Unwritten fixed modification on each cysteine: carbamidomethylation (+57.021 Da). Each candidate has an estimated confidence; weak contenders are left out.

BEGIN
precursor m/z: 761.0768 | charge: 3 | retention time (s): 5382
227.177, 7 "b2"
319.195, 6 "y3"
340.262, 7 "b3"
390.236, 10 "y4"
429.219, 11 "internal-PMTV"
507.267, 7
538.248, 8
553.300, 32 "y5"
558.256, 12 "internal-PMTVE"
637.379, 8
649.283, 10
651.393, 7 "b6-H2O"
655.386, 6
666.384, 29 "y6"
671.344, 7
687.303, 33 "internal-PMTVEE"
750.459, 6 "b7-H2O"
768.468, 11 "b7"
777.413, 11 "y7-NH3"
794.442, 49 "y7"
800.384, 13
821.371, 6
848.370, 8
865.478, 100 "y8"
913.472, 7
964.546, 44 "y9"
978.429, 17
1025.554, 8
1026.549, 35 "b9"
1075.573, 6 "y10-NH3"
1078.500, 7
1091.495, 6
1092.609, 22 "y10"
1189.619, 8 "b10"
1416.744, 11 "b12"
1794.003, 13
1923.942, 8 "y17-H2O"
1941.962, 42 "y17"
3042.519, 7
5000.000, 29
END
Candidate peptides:
#1 IILPMTVEEYQVAQLYATAK (prob. 0.99)
Monoisotopic mass: 2280.2076 Da
Intensity explained: 75%

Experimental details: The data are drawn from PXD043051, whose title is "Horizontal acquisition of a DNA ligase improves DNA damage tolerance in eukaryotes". Origin (species): Adineta vaga. Sample details: material: whole animal soluble protein extract. Digestion was done with trypsin. Instrument used: timsTOF Pro.